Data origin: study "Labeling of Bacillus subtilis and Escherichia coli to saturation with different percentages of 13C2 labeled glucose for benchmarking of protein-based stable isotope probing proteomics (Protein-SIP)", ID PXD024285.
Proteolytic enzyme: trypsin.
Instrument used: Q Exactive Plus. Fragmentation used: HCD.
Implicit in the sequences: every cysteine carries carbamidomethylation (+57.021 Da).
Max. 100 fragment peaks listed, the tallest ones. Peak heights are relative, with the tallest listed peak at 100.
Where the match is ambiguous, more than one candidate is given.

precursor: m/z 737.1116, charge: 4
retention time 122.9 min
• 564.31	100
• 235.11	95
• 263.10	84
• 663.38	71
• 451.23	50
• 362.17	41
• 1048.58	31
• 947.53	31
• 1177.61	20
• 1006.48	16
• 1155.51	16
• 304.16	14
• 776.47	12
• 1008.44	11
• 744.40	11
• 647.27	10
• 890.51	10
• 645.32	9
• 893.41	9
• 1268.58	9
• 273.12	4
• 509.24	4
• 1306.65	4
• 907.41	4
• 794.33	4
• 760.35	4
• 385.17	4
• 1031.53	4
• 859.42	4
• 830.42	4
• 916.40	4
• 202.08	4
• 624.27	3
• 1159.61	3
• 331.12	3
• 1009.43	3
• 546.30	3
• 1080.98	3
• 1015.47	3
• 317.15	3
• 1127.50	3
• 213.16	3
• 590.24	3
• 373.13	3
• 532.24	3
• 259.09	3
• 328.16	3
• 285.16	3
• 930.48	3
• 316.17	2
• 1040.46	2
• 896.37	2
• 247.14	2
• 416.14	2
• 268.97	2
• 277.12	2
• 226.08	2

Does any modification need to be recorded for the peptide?
No, there is none to report.

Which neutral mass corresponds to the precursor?
Neutral mass = 4 × (m/z − 1.00728) = 2944.417 Da.

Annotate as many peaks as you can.
304.16,y2 +ER
451.23,y3 +F
564.31,y4 +L
663.38,y5 +V
776.47,y6 +L
890.51,y7 +N
947.53,y8 +G
1048.58,y9 +T
1177.61,y10 +E
263.10,b2 +DF
362.17,b3 +V
509.24,b4 +F
624.27,b5 +D
1008.44,b9
1268.58,b11 +FL
546.30,y4-H2O
1159.61,y10-H2O
645.32,y11-NH3++
830.42,y15-H2O++
235.11,a2
202.08,internal SN
213.16,internal LV
247.14,internal FV
259.09,internal EE
273.12,internal ASN
277.12,internal FE
285.16,internal GNL
331.12,internal SNE
373.13,internal NEE
385.17,internal PTEG
532.24,internal PTEGF

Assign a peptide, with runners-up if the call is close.
1. DFVFDPTEGFLVASNEETGNLVLFER (prob. 99%)

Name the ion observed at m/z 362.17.
m/z 362.17 = b3; the first 3 residues (DFV), charge 1+.

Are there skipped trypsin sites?
Zero.